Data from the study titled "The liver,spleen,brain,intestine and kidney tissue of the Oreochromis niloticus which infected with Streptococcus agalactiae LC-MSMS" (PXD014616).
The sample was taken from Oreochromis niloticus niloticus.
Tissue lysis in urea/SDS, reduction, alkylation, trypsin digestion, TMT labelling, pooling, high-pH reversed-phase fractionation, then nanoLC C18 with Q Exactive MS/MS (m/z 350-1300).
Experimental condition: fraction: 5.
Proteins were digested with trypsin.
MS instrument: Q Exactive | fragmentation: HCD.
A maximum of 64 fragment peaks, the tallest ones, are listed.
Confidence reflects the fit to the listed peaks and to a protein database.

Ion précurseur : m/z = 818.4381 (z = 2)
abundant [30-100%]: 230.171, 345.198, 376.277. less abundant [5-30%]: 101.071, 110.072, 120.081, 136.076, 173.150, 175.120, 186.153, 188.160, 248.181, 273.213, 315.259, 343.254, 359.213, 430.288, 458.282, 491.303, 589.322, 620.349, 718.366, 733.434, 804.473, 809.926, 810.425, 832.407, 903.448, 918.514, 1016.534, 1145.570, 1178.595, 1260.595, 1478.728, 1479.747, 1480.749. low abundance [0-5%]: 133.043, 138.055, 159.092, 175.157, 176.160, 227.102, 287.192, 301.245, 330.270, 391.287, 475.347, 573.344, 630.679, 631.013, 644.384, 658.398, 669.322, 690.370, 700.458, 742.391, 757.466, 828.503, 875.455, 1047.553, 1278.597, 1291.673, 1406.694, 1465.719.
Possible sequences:
1. (+229.16)-DIMENAIEDK(+229.16) (0.99)
Modified residues: a TMT 6/10/11-plex tag on the N-terminus and a TMT 6/10/11-plex tag on K10 | Elemental formula: C64[13C]8H120N14[15N]2O24S | Theoretical neutral mass: 1634.8591 Da | Share of listed intensity explained: 62% | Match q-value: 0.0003 | Source protein: Syntaxin binding protein 2 (STXBP2, I3J0C2) | Position in protein: 481-490 | Taxon: Oreochromis niloticus | Observed mass: 1634.862 Da
Peaks accounted for:
| m/z | ion |
|---|---|
| 376.277 | y1 |
| 491.303 | y2 |
| 620.349 | y3 |
| 733.434 | y4 |
| 804.473 | y5 |
| 918.514 | y6 |
| 1047.553 | y7 |
| 1178.595 | y8 |
| 1291.673 | y9 |
| 345.198 | b1 |
| 458.282 | b2 |
| 589.322 | b3 |
| 718.366 | b4 |
| 832.407 | b5 |
| 903.448 | b6 |
| 1016.534 | b7 |
| 1145.570 | b8 |
| 1260.595 | b9 |
| 430.288 | a2 |
| 690.370 | a4 |
| 875.455 | a6 |
| 809.926 | parent-NH3++ |
| 230.171 | tag ion |
| 810.425 | parent-NH3++ M+1 |